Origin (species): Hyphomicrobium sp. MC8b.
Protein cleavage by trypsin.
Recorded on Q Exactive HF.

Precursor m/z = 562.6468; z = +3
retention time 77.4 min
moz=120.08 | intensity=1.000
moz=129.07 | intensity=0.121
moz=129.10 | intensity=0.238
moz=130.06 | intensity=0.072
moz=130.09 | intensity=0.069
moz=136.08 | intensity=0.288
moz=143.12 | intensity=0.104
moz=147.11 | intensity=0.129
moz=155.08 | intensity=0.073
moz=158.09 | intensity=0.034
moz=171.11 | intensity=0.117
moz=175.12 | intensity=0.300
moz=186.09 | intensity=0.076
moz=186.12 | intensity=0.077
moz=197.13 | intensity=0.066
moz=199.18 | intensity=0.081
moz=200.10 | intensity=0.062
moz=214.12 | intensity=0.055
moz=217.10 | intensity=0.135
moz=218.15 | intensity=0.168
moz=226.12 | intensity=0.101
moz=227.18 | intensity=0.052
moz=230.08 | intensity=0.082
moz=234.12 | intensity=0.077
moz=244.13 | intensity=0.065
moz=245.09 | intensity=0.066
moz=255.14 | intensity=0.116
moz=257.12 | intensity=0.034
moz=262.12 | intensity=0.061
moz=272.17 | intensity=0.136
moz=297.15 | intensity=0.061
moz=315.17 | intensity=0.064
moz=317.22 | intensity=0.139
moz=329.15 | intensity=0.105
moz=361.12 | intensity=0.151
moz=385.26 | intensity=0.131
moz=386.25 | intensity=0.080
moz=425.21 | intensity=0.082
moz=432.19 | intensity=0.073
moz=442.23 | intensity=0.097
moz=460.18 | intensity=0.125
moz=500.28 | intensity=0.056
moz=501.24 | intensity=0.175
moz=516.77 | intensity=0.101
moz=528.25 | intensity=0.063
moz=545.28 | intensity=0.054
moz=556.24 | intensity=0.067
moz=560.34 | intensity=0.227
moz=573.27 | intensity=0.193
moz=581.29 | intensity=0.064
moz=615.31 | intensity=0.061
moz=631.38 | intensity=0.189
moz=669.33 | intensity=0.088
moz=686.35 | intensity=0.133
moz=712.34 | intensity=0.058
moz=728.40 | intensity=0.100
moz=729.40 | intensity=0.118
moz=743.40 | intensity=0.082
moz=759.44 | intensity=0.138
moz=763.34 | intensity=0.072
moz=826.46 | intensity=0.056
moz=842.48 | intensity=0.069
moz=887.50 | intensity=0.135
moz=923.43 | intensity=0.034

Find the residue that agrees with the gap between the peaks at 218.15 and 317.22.
The residue matching the gap of 99.07 is valine (V), residue mass 99.07.

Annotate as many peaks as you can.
{"y1-H2O": 129.10, "y6": 560.34, "b5": 573.27, "y7": 631.38, "y2": 218.15, "b3": 361.12, "y3": 317.22, "y9": 759.44, "y11": 887.50, "b6": 686.35, "y1": 147.11, "int. DNV": 329.15, "int. GSV-H2O": 226.12, "int. DNVL": 442.23, "b6-NH3": 669.33, "int. GAG": 186.09, "y1-NH3": 130.09, "b5-NH3": 556.24, "int. GSV": 244.13, "int. AGSV": 315.17, "int. AGA": 200.10, "a5": 545.28, "int. GAGA": 257.12}

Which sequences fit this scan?
- MDNVLIIGAGAAGSVVAK (0.99)